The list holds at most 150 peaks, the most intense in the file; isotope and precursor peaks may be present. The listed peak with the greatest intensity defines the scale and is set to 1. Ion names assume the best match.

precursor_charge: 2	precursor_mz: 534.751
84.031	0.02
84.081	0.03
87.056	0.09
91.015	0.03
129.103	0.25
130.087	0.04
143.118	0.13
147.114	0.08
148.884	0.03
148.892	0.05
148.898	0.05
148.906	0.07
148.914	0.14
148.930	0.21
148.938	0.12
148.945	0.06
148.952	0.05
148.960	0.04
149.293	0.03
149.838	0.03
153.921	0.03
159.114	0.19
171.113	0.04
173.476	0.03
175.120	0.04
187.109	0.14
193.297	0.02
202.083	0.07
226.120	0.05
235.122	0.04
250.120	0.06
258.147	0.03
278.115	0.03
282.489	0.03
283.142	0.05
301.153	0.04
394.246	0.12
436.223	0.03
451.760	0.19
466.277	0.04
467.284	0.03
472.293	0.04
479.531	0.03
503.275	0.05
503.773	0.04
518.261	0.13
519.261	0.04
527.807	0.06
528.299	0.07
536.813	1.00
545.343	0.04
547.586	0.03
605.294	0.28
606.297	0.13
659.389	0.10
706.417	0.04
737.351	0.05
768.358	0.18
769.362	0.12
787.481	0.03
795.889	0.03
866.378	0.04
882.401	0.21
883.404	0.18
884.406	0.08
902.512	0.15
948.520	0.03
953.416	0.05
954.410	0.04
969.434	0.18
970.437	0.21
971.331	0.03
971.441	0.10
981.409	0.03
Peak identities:
147.114,y1 +K
518.261,y5
605.294,y6 +S
768.358,y7 +Y
882.401,y8 +N
969.434,y9 +S
187.109,b2 +VS
301.153,b3 +N
129.103,y1-H2O
130.087,y1-NH3
258.147,y2-H2O
283.142,b3-H2O
159.114,a2
84.081,K-NH3 immonium
87.056,N immonium
519.261,y5 iso1
606.297,y6 iso1
769.362,y7 iso1
883.404,y8 iso1
884.406,y8 iso2
970.437,y9 iso1
971.441,y9 iso2
Candidate peptides:
1. VSNYSGNAEK, firm
Modified residues: none; Share of listed intensity explained: 42%; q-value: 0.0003

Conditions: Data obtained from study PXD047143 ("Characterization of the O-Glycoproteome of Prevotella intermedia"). This one is from Prevotella intermedia ATCC 25611 = DSM 20706. Recorded for this sample: strain: ATCC 25611. Proteolysis: trypsin. Measurements were performed with Orbitrap Fusion Lumos as the instrument.